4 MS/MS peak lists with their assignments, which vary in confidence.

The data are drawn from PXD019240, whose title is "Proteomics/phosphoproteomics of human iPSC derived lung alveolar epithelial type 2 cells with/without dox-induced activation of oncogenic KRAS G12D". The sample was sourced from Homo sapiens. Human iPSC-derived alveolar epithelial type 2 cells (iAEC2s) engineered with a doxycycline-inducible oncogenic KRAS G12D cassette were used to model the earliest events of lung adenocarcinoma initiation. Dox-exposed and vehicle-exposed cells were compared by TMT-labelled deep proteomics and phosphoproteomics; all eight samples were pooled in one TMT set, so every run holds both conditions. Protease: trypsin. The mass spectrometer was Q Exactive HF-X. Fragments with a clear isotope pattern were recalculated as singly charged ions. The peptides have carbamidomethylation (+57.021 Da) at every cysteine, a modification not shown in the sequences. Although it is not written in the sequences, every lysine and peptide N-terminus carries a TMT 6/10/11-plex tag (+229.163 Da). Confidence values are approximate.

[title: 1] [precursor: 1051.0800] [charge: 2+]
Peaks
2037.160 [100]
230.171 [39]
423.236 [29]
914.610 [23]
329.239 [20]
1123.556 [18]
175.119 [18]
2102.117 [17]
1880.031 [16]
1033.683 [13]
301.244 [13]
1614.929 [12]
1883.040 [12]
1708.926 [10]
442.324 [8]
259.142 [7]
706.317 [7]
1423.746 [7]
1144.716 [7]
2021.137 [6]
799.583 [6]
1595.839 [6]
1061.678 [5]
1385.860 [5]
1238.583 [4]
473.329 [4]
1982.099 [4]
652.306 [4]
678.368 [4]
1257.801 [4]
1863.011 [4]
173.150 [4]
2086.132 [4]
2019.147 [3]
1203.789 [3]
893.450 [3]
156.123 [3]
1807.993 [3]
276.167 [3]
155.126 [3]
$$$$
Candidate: VIKDFM[Oxidation]IQGGDFTR [99%]
Ions assigned: 175.119 is y1 | 230.171 is tag ion | 259.142 is y2-NH3 | 276.167 is y2 | 301.244 is a1 | 329.239 is b1 | 423.236 is y3 | 442.324 is b2 | 652.306 is y6 | 799.583 is b3 | 893.450 is y8 | 914.610 is b4 | 1033.683 is a5 | 1061.678 is b5 | 1123.556 is y10-CH4SO | 1144.716 is b6-CH4SO | 1238.583 is y11-CH4SO | 1257.801 is b7-CH4SO | 1385.860 is b8-CH4SO | 1595.839 is y12-CH4SO | 1614.929 is b11-CH4SO | 1708.926 is y13-CH4SO | 1807.993 is b12-H2O

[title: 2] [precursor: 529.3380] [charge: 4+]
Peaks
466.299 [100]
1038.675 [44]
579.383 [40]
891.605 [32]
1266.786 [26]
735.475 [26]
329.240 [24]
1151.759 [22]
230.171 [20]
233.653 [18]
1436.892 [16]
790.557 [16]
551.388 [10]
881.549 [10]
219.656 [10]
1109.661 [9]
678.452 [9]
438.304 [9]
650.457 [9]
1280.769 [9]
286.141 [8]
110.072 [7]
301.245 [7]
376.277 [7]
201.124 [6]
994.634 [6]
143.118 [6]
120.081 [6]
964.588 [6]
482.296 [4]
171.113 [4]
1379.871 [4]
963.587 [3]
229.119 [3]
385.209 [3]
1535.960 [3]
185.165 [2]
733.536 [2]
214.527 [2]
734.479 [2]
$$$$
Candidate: VHLVGIDIFTGKK [99%]
Ions assigned: 110.072 is H immonium | 120.081 is F immonium | 143.118 is int(GI-CO) | 171.113 is int(GI) | 201.124 is int(ID-CO) | 229.119 is int(ID) | 230.171 is tag ion | 233.653 is b2^2 | 286.141 is int(GID) | 301.245 is a1 | 329.240 is b1 | 376.277 is y1 | 385.209 is int(VGID) | 438.304 is a2 | 466.299 is b2 | 482.296 is b7^2 | 551.388 is a3 | 579.383 is b3 | 650.457 is a4 | 678.452 is b4 | 733.536 is y2 | 735.475 is b5 | 790.557 is y3 | 891.605 is y4 | 963.587 is b7 | 1038.675 is y5 | 1151.759 is y6 | 1266.786 is y7 | 1379.871 is y8 | 1436.892 is y9 | 1535.960 is y10

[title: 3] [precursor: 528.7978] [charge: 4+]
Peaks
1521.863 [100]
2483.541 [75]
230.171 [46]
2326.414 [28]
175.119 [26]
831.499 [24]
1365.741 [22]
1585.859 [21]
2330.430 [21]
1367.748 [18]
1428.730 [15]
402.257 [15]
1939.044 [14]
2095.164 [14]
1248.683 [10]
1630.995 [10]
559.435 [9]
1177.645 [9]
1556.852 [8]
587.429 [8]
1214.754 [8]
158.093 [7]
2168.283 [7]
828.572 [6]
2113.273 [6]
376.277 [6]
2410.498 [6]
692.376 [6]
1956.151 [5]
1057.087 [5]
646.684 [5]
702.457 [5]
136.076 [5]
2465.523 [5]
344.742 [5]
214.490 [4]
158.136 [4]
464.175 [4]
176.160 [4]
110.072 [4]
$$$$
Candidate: KLQAQMKDCM[Oxidation]R [70%]; else KLQAQM[Oxidation]KDCMR [20%]
Ions assigned, taking the likeliest candidate: 158.093 is y1-NH3 | 175.119 is y1 | 230.171 is tag ion | 464.175 is y3-H2O | 559.435 is a1 | 587.429 is b1 | 828.572 is b3 | 1630.995 is b8

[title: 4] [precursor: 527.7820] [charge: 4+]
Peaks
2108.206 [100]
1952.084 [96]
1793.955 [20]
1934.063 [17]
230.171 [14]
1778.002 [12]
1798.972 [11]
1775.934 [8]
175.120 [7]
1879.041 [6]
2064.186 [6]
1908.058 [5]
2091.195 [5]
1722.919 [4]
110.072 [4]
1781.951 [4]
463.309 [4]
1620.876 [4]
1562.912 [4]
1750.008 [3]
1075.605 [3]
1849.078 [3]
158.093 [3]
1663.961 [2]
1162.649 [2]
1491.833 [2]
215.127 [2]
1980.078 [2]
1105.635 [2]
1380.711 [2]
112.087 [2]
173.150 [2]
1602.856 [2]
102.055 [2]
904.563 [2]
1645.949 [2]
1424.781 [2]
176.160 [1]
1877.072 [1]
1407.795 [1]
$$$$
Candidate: EKPYECNEHSK [40%]
Ions assigned: 102.055 is E immonium | 110.072 is H immonium | 230.171 is tag ion | 463.309 is y2 | 1105.635 is b5